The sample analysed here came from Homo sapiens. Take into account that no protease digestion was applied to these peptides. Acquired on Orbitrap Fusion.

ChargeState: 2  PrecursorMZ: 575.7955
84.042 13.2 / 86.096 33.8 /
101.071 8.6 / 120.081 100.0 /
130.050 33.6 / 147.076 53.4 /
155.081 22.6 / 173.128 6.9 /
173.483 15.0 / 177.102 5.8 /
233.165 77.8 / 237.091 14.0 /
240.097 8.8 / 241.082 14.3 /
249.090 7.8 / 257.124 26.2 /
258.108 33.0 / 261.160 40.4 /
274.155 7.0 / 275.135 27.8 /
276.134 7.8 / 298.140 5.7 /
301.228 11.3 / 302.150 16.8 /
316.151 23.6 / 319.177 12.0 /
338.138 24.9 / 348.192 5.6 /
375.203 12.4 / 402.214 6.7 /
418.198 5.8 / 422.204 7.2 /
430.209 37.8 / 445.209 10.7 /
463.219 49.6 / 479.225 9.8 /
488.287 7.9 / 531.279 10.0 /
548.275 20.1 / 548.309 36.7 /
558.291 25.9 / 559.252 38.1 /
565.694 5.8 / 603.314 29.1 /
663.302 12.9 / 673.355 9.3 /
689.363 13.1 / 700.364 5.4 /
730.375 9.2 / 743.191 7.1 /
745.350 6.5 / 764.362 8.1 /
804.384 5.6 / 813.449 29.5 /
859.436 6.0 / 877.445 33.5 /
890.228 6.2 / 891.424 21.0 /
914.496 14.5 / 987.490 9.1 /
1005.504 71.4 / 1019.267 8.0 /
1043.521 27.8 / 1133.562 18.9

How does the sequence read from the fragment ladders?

The neutral mass of the precursor (m/z 575.7955, 2+) is 1149.576 Da.

Reading from the C-terminal end, the y series starts at water plus a proton (19.018):
y2 237.091: +218.073 = a gap that may be A + M(+15.99), or M + S (this step gives no order)
y3 338.138: +101.047 = T
y5 548.275: +210.137 = a gap that may be L/I + P (this step gives no order)
y6 663.302: +115.027 = D
Between the last y ion and the whole peptide (MH+): 487.28 = an unread stretch

Start at 1.007 (a proton) and follow the b series from the N-terminus:
b2 261.160: +260.153 = a gap that may be F + L/I (this step gives no order)
b3 375.203: +114.043 = N
b4 488.287: +113.084 = L/I
b5 603.314: +115.027 = D
b6 700.364: +97.050 = P
b7 813.449: +113.085 = L/I
b8 914.496: +101.047 = T
Gap between the last b ion and the whole peptide (MH+, less water): 218.08 = a gap that may be A + M(+15.99), or M + S (this step gives no order)

The steps fix <gap 260.153>NLDPLT<gap 218.073>, where a mass stands for residues that they leave open. Read L as L or I.

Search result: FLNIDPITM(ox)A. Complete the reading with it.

FL weighs 260.152, for the gap of 260.153.
M(ox)A weighs 218.073, for the gap of 218.073.
Total: 1149.574 Da calculated, 1149.576 Da from the precursor.

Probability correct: 0.99
Identified fragments: 86.10 is immonium L/I, 120.08 is immonium F, 233.17 is a2, 237.09 is y2, 261.16 is b2, 338.14 is y3, 375.20 is b3, 488.29 is b4, 548.28 is y5, 603.31 is b5, 663.30 is y6, 700.36 is b6, 813.45 is b7, 914.50 is b8, 1043.52 is b9-H2O